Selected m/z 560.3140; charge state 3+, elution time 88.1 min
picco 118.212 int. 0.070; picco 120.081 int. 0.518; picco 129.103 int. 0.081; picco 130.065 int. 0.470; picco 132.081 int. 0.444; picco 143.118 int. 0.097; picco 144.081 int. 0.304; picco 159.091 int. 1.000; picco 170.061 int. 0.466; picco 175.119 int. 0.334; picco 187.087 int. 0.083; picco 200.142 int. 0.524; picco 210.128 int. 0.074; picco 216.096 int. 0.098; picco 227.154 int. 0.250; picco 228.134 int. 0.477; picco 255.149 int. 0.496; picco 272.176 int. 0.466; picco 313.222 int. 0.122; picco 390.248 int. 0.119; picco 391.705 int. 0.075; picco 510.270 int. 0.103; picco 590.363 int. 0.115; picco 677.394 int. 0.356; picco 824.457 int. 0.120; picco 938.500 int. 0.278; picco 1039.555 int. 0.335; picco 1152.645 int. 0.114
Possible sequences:
1. WLGGLLTNFSTVSKR	confident
PTMs: none | Molecular formula: C77H123N21O21 | Theoretical neutral mass: 1677.9202 Da | Explained intensity: 54% | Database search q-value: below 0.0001 | Neutral mass: 1677.920 Da | Order taken from the database: W1-L5, T11-V12, S13-K14
Fragment ions:
120.081,imm F
159.091,imm W
175.119,y1
216.096,int. TN
228.134,int. LGG
272.176,a2
390.248,y3
590.363,y5
677.394,y6
824.457,y7
938.500,y8
1039.555,y9
1152.645,y10

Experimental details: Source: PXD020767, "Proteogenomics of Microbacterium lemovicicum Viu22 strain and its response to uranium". The biological source of the sample is Microbacterium sp. LEw-1055. Conditions of this sample: strain: Viu22. The proteins had been digested by trypsin. The experiment used Q Exactive HF as its mass spectrometer.